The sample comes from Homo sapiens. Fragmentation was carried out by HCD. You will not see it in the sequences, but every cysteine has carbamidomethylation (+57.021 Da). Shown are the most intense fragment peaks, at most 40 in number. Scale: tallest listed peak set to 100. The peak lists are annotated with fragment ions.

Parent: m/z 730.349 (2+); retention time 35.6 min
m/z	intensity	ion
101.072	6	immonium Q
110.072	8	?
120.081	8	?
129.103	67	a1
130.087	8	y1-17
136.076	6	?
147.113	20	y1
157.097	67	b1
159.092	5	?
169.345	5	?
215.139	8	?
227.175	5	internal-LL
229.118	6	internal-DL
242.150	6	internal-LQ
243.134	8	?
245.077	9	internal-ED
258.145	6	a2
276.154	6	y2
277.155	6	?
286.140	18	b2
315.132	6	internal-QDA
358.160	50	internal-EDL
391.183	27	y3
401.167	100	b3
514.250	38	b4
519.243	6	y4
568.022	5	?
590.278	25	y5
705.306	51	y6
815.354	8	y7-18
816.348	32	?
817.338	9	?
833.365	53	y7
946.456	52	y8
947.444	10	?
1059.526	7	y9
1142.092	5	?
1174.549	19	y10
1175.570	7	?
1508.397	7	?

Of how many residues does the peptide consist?
Residues: 12.

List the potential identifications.
1. (carb)-LEDLLQDAQDEK 99%

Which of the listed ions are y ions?
y1, y2, y3, y4, y5, y6, y7, y8, y9 and y10.